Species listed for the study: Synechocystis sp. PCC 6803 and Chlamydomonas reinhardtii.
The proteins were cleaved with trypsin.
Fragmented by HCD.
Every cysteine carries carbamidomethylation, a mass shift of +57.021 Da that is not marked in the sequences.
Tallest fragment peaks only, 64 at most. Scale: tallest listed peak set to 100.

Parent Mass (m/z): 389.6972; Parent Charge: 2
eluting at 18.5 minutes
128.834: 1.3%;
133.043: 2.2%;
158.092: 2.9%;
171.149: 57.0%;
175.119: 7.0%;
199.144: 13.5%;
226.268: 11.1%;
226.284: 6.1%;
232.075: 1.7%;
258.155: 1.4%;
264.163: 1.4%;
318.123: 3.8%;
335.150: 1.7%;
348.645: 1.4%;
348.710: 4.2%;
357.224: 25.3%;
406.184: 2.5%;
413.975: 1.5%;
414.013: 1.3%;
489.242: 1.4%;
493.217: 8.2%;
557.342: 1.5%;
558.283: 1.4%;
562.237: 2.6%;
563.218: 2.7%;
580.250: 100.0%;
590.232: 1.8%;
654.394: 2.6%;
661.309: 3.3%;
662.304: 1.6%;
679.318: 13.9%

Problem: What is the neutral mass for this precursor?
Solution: Applying (m/z − 1.00728) × 2 yields 777.380 Da.

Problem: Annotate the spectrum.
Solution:
133.043	immonium C(cam)
158.092	y1-NH3
171.149	a2
175.119	y1
199.144	b2
232.075	int. AC
318.123	y2-NH3
335.150	y2
406.184	y3
493.217	y4
562.237	y5-H2O
563.218	y5-NH3
580.250	y5
661.309	y6-H2O
679.318	y6

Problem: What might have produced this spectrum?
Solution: VVSSACR
Estimated confidence: firm, 99%

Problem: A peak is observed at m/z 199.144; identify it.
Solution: The ion b2 accounts for m/z 199.144: the first 2 residues (VV), charge 1+.

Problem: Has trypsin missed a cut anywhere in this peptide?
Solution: None present.

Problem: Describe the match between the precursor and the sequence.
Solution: Error in ppm: -0.6 (calculated m/z 389.6974).

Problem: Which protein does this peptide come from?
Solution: Uncharacterized protein (CHLRE_12g535851v5, A0A2K3D552, Chlamydomonas reinhardtii), residues 185 to 191.